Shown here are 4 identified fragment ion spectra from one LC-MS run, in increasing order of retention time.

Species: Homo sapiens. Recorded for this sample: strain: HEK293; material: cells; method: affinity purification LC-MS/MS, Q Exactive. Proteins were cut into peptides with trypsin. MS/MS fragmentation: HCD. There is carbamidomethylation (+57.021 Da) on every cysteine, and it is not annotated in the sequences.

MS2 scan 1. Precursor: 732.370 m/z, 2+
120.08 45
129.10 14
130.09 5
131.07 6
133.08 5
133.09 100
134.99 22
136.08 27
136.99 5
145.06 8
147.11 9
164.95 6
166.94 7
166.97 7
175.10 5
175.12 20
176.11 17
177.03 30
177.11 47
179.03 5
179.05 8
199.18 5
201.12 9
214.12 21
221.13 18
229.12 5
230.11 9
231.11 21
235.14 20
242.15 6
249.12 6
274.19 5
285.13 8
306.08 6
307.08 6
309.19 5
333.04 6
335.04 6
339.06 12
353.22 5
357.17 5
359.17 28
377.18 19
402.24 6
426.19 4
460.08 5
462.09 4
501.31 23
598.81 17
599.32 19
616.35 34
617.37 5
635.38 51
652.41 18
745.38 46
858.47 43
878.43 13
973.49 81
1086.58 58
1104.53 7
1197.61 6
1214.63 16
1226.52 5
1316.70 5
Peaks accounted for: 175.12 is y1 +R; 274.19 is y2 +V; 402.24 is y3 +Q; 501.31 is y4 +V; 616.35 is y5 +D; 745.38 is y6 +E; 858.47 is y7 +L; 973.49 is y8 +D; 1086.58 is y9 +L; 1214.63 is y10 +Q; 249.12 is b2 +FT; 377.18 is b3 +Q; 599.32 is y5-NH3; 1197.61 is y10-NH3; 598.81 is y10-H2O(2+); 231.11 is b2-H2O; 359.17 is b3-H2O; 221.13 is a2; 201.12 is LD-CO internal; 229.12 is LD internal; 230.11 is TQ internal; 242.15 is QL internal; 357.17 is QLD internal; 120.08 is Imm-F
Top candidate: FTQLDLEDVQVR with an M+1 precursor - good

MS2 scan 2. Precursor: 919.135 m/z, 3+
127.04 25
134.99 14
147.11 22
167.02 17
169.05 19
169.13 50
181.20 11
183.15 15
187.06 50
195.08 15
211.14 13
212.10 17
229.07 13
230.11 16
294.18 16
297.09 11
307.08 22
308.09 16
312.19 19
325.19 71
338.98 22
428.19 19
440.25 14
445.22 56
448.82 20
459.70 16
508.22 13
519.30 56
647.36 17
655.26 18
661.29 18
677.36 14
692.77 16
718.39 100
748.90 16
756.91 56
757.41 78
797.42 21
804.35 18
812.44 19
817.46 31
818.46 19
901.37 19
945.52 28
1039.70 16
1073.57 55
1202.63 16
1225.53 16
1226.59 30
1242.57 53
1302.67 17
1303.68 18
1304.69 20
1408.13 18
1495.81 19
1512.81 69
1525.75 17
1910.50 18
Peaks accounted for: 147.11 is y1 +K; 519.30 is y4 +MQL; 647.36 is y5 +Q; 718.39 is y6 +A; 817.46 is y7 +V; 945.52 is y8 +Q; 1073.57 is y9 +Q; 1302.67 is y11 +TQ; 1512.81 is y13 +PL; 756.91 is y13(2+); 212.10 is b2 +NP; 661.29 is b6; 1242.57 is b11; 1495.81 is y13-NH3; 812.44 is y14-NH3(2+); 195.08 is b2-NH3; 901.37 is b8-NH3; 1225.53 is b11-NH3; 183.15 is PL-CO internal; 211.14 is PL internal; 230.11 is TQ internal; 294.18 is PLT-H2O internal; 312.19 is PLT internal; 325.19 is PVQ internal; 440.25 is QPLT internal; 757.41 is y13(2+) 13C; 1303.68 is y11 13C; 1304.69 is y11 13C2
Top candidate: NPSTNFQEPVQPLTQQQVAQMQLK with an M+1 precursor - good

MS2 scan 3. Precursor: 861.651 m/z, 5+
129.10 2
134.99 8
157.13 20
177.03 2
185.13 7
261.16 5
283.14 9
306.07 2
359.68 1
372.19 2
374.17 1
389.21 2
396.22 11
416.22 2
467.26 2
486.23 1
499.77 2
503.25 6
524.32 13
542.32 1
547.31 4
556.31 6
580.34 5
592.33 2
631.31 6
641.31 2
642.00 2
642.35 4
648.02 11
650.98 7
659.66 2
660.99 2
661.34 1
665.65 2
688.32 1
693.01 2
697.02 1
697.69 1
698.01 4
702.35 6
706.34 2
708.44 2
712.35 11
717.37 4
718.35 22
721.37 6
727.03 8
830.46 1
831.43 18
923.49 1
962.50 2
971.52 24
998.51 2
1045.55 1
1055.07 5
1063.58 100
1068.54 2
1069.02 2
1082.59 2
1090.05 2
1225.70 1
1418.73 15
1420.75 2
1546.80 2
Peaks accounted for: 261.16 is y3 +GGK; 389.21 is y4 +Q; 503.25 is y5 +N; 631.31 is y6 +Q; 718.35 is y7 +S; 359.68 is y7(2+); 831.43 is y8 +L; 416.22 is y8(2+); 661.34 is y12(2+); 1418.73 is y13 +P; 830.46 is y15(2+) +LK; 971.52 is y18(2+) +PGQ; 648.02 is y18(3+); 1063.58 is y20(2+) +AL; 727.03 is b18(3+); 129.10 is y1-H2O; 372.19 is y4-NH3; 486.23 is y5-NH3; 1055.07 is y20-NH3(2+); 157.13 is AL-CO internal; 185.13 is AL internal; 283.14 is PGQ internal; 374.17 is PFE internal; 396.22 is LPGQ internal; 524.32 is PGQLK internal
Top candidate: (+42.01)-YISLIYTNYEAGKDDYVKALPGQLKPFETLLSQNQGGK - good

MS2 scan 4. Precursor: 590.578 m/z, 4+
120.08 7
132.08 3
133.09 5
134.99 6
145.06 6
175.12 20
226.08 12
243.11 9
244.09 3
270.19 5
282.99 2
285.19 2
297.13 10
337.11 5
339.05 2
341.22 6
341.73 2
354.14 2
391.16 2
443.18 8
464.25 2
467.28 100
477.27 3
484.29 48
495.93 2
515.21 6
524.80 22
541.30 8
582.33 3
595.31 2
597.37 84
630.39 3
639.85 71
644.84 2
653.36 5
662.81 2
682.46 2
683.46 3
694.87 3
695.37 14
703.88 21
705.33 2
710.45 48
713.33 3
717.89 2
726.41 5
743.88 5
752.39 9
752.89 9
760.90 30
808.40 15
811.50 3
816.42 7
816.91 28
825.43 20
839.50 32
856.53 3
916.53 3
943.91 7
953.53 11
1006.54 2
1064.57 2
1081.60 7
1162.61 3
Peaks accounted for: 175.12 is y1 +R; 630.39 is y5; 467.28 is y7(2+) +FR; 524.80 is y8(2+) +D; 639.85 is y10(2+) +VM; 703.88 is y11(2+) +Q; 760.90 is y12(2+) +N; 825.43 is y13(2+) +E; 270.19 is b2 +IR; 484.29 is b4 +VD; 597.37 is b5 +I; 710.45 is b6 +I; 839.50 is b7 +E; 953.53 is b8 +N; 477.27 is b8(2+); 1081.60 is b9 +Q; 541.30 is b9(2+); 916.53 is y7-NH3; 1162.61 is y9-NH3; 694.87 is y11-H2O(2+); 695.37 is y11-NH3(2+); 752.39 is y12-NH3(2+); 816.42 is y13-H2O(2+); 816.91 is y13-NH3(2+); 1064.57 is b9-NH3; 582.33 is b10-NH3(2+); 682.46 is a6; 811.50 is a7; 226.08 is EN-H2O internal; 243.11 is NQ internal; 244.09 is EN internal; 120.08 is Imm-F; 752.89 is y12-NH3(2+) 13C
Top candidate: IRVDIIENQVMDFRTQLIR - firm